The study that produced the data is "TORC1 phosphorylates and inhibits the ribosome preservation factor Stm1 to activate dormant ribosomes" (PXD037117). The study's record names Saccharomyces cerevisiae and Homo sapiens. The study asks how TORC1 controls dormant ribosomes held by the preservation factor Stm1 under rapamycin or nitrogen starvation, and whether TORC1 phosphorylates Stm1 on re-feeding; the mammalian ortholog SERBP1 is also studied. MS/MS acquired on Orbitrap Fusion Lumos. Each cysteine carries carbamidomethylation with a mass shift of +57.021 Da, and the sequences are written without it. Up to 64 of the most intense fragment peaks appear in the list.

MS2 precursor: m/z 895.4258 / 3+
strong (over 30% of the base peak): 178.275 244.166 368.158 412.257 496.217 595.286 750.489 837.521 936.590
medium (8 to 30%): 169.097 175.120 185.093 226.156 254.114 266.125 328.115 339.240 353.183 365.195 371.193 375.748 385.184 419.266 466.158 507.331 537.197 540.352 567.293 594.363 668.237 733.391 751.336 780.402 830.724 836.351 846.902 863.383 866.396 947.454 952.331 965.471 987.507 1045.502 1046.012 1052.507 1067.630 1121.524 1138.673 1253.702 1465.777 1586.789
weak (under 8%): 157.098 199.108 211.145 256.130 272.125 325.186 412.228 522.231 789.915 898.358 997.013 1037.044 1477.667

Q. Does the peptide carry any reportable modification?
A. Yes, it carries phosphorylation on S11.

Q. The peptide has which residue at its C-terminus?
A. K, lysine.

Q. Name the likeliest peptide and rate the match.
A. TEHQVPSSVSS[+79.9663]PDDAMVSPLKPAPK [95%]

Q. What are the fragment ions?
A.
ion	m/z
y2	244.166
y4	412.257
y5	540.352
y7	750.489
y7(2+)	375.748
y8	837.521
y8(2+)	419.266
y9	936.590
y10	1067.630
y11	1138.673
y12	1253.702
y14	1465.777
y14(2+)	733.391
y20(2+)	1045.502
b3	368.158
b4	496.217
b5	595.286
b8	866.396
b9	965.471
b10	1052.507
y2-H2O	226.156
b9-H2O	947.454
b11-H3PO4	1121.524
a5	567.293
internal PS-CO	157.098
internal PA	169.097
internal PS	185.093
internal PL	211.145
internal PSS-H2O	254.114
internal HQ	266.125
internal PSS	272.125
internal QVP	325.186
internal PDD	328.115
internal PLK	339.240
internal HQV	365.195
internal VPSS	371.193
internal PLKPA	507.331
y20(2+) iso1	1046.012